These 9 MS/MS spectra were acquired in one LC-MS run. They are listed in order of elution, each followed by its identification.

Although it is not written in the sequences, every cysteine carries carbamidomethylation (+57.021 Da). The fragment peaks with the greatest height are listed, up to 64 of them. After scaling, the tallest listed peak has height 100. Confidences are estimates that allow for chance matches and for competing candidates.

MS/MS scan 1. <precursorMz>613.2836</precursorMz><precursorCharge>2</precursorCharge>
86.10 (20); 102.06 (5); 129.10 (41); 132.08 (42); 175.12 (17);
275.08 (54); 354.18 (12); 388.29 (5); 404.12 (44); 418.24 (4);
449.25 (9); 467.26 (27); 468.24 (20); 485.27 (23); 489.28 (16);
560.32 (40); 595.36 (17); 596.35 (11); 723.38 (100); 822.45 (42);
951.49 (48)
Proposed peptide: NCEVYAAAATR
Confidence: 99%
Matched peaks: 102.06 is immonium E | 175.12 is y1 | 275.08 is b2 | 404.12 is b3 | 418.24 is y4 | 489.28 is y5 | 560.32 is y6 | 723.38 is y7 | 822.45 is y8 | 951.49 is y9

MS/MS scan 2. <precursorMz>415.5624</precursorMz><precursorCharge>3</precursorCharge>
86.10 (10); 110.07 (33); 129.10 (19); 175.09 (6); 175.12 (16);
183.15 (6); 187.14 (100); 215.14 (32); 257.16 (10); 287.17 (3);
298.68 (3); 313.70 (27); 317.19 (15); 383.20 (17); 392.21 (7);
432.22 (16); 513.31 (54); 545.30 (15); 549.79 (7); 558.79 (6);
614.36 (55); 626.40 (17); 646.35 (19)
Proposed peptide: KFSVHTLDAAR
Confidence: 99%
Matched peaks: 86.10 is immonium L/I | 110.07 is immonium H | 175.12 is y1 | 317.19 is y3 | 383.20 is y7-H2O 2+ | 392.21 is y7 2+ | 432.22 is y4 | 545.30 is y5 | 549.79 is y10-H2O 2+ | 558.79 is y10 2+ | 646.35 is y6

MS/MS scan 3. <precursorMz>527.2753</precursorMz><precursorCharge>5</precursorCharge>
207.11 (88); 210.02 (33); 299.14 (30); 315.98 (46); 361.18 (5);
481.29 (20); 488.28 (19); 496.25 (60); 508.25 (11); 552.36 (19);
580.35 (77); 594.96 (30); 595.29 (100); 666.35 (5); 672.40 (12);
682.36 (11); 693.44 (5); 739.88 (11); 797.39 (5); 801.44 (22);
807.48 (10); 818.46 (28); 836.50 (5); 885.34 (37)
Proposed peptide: ARPVGVLNMTDDGGGDAKVIAVPHDK
Confidence: 90%
Matched peaks: 481.29 is b5 | 496.25 is y4 | 552.36 is a6 | 580.35 is b6 | 666.35 is y6 | 682.36 is y14 2+ | 693.44 is b7 | 739.88 is y15 2+ | 797.39 is y16 2+ | 807.48 is b8

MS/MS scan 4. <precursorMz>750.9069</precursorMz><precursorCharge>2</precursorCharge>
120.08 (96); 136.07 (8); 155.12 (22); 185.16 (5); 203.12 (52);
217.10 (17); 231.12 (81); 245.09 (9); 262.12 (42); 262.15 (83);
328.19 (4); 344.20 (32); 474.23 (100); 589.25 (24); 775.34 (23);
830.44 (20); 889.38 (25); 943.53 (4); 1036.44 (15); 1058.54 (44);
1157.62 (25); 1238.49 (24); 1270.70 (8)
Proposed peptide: VMLVDLNAQAVEAK
Confidence: 90%
Matched peaks: 203.12 is a2 | 231.12 is b2 | 328.19 is internal LVD | 344.20 is b3 | 830.44 is y8 | 943.53 is y9 | 1058.54 is y10 | 1157.62 is y11 | 1270.70 is y12
Apparently also in the isolation window: FNSDFNWDPDSR [z=2] - 262.12 is b2 | 262.15 is y2 | 474.23 is y4 | 775.34 is y6 | 889.38 is y7 | 1036.44 is y8

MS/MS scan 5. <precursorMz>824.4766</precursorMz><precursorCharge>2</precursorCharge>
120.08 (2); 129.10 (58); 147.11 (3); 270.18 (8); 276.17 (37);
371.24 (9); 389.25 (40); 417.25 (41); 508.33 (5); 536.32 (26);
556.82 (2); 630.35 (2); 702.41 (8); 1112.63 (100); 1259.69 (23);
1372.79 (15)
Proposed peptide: FKLFPAEISGGVAAIK
Confidence: 90%
Matched peaks: 120.08 is immonium F | 129.10 is y1-H2O | 147.11 is y1 | 276.17 is b2 | 371.24 is b3-H2O | 389.25 is b3 | 508.33 is a4 | 536.32 is b4 | 556.82 is y12 2+ | 630.35 is y13 2+ | 702.41 is y8 | 1112.63 is y12 | 1259.69 is y13 | 1372.79 is y14

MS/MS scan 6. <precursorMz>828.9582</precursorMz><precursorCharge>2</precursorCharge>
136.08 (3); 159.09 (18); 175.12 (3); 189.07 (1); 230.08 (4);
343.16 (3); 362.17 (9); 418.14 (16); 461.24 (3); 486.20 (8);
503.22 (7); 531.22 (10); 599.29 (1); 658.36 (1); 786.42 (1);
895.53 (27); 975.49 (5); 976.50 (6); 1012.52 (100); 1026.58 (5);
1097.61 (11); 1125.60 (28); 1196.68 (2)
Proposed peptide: VFDVVAMPAQTPLIR
Confidence: 90%
Matched peaks: 175.12 is y1 | 362.17 is b3 | 461.24 is b4 | 895.53 is y8 | 1026.58 is y9 | 1097.61 is y10 | 1196.68 is y11

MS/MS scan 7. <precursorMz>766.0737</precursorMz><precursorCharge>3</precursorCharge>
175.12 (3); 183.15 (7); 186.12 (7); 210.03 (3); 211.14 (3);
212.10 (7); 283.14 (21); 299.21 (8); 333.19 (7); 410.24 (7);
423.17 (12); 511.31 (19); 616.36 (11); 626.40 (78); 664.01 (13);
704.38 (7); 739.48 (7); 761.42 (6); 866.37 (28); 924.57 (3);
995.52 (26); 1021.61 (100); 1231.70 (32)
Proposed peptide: YVCVTGGEPLAQPNALPLLQR
Confidence: 90%
Matched peaks: 175.12 is y1 | 183.15 is internal PL-CO | 211.14 is internal PL | 212.10 is internal PN | 283.14 is internal PNA | 410.24 is internal PLAQ | 423.17 is b3 | 511.31 is y9 2+ | 626.40 is y5 | 739.48 is y6 | 866.37 is b8 | 1021.61 is y9

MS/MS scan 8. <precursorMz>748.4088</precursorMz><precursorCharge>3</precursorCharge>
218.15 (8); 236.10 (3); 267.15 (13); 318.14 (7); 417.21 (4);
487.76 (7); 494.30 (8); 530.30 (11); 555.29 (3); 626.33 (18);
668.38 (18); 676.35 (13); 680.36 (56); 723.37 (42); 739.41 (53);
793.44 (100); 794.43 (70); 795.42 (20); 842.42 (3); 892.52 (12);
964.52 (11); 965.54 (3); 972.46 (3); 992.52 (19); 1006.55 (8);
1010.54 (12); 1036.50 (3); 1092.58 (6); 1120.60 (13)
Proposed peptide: IPAPAAFAPSSLNNVLGEYLAK
Confidence: 90%
Matched peaks: 218.15 is y2 | 494.30 is y4 | 555.29 is internal PAPAAF | 668.38 is b7 | 680.36 is y6 | 739.41 is b8 | 793.44 is y7 | 892.52 is y8 | 992.52 is b11-H2O | 1006.55 is y9 | 1010.54 is b11 | 1120.60 is y10

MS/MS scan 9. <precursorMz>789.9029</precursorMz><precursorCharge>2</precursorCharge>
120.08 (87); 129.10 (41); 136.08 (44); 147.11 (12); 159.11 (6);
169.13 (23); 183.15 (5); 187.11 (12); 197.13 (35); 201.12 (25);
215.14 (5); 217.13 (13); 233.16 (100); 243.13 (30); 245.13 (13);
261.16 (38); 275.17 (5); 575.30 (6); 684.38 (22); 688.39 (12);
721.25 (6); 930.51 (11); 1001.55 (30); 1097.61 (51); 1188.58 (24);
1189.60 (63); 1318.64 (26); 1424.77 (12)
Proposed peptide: LFEGMAELLADIEK
Confidence: 99%
Matched peaks: 120.08 is immonium F | 129.10 is y1-H2O | 147.11 is y1 | 215.14 is internal EL-CO | 233.16 is a2 | 243.13 is internal EL | 261.16 is b2 | 575.30 is y5 | 688.39 is y6 | 930.51 is y8 | 1001.55 is y9 | 1189.60 is y11 | 1318.64 is y12

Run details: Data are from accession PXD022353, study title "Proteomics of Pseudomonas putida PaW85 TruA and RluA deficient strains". Origin (species): Pseudomonas putida KT2440. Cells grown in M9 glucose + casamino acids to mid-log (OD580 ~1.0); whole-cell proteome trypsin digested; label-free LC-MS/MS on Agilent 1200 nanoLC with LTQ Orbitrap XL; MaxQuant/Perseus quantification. Conditions of this sample: strain: PaW85 (KT2440 isogenic); material: whole cells; genotype: rluA deletion; medium: M9 glucose + casamino acids; time: mid-log phase. Proteins were proteolysed with trypsin. Run on LTQ Orbitrap XL.